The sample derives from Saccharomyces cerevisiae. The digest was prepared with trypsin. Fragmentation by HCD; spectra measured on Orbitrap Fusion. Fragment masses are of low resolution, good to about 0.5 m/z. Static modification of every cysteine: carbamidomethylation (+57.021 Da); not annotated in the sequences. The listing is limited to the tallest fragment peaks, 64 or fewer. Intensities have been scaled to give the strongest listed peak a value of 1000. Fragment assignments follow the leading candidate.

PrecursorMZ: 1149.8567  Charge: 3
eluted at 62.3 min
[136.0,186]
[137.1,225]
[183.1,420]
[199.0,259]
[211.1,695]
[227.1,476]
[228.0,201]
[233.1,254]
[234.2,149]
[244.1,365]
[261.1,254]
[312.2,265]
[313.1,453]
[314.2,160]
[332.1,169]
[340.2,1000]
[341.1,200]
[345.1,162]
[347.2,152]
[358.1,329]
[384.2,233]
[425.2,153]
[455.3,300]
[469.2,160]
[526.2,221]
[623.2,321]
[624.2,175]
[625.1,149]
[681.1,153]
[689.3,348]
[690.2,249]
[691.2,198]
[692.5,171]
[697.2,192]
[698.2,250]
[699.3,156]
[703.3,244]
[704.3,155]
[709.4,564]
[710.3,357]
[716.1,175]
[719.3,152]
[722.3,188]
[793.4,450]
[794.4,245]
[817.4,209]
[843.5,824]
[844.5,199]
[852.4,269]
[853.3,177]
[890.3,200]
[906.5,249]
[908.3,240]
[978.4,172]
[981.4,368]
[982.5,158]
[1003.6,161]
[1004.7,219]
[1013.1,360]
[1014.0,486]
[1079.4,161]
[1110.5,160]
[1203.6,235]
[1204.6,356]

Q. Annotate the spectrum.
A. 313.1 (y3); 384.2 (y4); 455.3 (y5); 526.2 (y6); 689.3 (y7); 852.4 (y8); 981.4 (y9); 1110.5 (y10); 843.5 (y15++); 908.3 (y16++); 1013.1 (y18++); 244.1 (b2); 345.1 (b3); 709.4 (b6); 817.4 (b15++); 137.1 (y1-H2O); 136.0 (imm. Y); 853.3 (y8 isotope); 982.5 (y9 isotope)

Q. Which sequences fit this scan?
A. GWTDK[+8.0142]LPTNEDGTPLEPEMMSEEYYAAASAK[+8.0142]
Reliability: firm
Also possible: none in contention

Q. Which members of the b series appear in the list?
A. b2, b3, b6 and b15.